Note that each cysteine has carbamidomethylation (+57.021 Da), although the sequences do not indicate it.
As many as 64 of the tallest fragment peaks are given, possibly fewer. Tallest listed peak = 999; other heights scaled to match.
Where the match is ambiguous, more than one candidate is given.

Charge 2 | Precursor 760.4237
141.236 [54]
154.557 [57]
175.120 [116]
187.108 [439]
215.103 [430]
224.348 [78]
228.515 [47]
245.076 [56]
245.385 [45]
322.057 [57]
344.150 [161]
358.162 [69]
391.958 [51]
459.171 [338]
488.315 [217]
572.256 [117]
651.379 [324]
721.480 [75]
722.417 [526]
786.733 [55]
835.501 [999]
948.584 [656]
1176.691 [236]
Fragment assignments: {"y1": 175.120, "y4": 488.315, "y5": 651.379, "y6": 722.417, "y7": 835.501, "y8": 948.584, "y10": 1176.691, "b2": 215.103, "b3": 344.150, "b4": 459.171, "b5": 572.256, "a2": 187.108, "internal ED": 245.076, "internal EDL": 358.162}
Match: DVEDLILAYTLVR
Confidence: secure
Modifications: none
Chemical formula: C69H114N16O22
Calculated monoisotopic mass: 1518.8294 Da
Intensity explained: 90%
Bonds covered: 9 of 12
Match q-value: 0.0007
Organism: Periplaneta americana
Stretches of unproven order: D1-V2, T10-V12

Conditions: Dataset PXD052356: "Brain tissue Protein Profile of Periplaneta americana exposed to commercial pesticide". The sample was taken from Periplaneta americana. Recorded for this sample: material: brain tissue; treatment: commercial pesticide (Laxman Rekha). The proteins were cleaved with trypsin. Acquisition details: instrument Q Exactive, fragmentation HCD.